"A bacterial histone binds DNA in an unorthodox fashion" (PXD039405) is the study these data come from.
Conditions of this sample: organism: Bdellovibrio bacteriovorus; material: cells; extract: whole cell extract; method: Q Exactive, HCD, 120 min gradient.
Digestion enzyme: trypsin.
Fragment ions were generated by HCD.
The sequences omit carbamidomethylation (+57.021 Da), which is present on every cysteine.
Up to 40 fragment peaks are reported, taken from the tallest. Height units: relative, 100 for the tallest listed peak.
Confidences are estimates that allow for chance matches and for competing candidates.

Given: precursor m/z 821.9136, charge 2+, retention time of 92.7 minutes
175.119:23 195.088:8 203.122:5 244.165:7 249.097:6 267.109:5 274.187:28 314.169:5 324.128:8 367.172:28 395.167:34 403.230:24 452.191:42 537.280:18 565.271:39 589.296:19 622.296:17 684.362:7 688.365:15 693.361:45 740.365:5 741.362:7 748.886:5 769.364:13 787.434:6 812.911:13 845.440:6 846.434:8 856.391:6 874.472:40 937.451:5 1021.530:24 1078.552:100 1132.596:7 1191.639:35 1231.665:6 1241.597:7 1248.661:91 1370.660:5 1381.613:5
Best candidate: AGEHGLGFSVVADEVR - 0.99
Mods: none
Molecular formula: C71H111N21O24
Explained intensity: 91%
Bond coverage: 12 of 15
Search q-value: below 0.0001
Measured neutral mass: 1641.813 Da
Residues whose order the peaks leave open: A1-E3, A12-D13
Annotated peaks:
y1: 175.12
internal HG: 195.09
internal EH-18: 249.10
internal EH: 267.11
y2: 274.19
internal GEH: 324.13
a4: 367.17
b4: 395.17
y3: 403.23
b5: 452.19
a6: 537.28
b6: 565.27
y5: 589.30
b7: 622.30
y13-18^2: 684.36
y6: 688.37
y13^2: 693.36
y14-18^2: 748.89
b8: 769.36
y7: 787.43
precursor-18^2: 812.91
b9: 856.39
y8: 874.47
b10-18: 937.45
y9: 1021.53
y10: 1078.55
y11: 1191.64
y12: 1248.66